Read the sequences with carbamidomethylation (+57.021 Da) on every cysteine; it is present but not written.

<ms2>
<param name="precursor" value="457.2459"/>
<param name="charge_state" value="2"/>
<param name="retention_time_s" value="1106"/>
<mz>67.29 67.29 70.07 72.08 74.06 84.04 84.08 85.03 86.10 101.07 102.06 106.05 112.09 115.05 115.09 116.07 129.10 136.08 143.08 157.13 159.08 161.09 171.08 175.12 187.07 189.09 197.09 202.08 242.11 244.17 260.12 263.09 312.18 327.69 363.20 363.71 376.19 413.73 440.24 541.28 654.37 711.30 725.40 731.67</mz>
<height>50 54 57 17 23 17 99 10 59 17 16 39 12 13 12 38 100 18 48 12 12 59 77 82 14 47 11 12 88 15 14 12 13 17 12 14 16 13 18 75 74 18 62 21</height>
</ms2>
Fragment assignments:
* 74.06 = Imm-T
* 84.04 = Imm-Q-NH3
* 86.10 = Imm-L/I
* 101.07 = Imm-Q
* 112.09 = Imm-R-NH3
* 161.09 = a2
* 171.08 = b2-H2O
* 175.12 = y1
* 189.09 = b2
* 242.11 = b3-H2O
* 260.12 = b3
* 312.18 = y2
* 327.69 = y5^2+
* 363.20 = y6^2+
* 413.73 = y7^2+
* 440.24 = y3
* 541.28 = y4
* 654.37 = y5
* 725.40 = y6
Candidate: STALTQHR
Probability: 99%
Modifications: none; Molecular formula: C37H64N14O13; Calculated monoisotopic mass: 912.4777 Da; Explained intensity: 52%; Backbone bonds with an ion: 7 of 7; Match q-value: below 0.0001; Protein: E3 ubiquitin-protein ligase UBR1 (UBR1, Q8IWV7); Organism: Homo sapiens; Precursor neutral mass: 912.477 Da

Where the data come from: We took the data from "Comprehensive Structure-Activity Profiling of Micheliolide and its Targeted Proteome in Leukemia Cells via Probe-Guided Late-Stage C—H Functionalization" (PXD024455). Species sampled: Homo sapiens. Sample conditions: strain: M9-ENL1; material: cell lysate; extract: neutravidin pull-down with biotinylated micheliolide probe. Digestion protease: trypsin. Instrument used: Q Exactive Plus. Fragmentation used: HCD.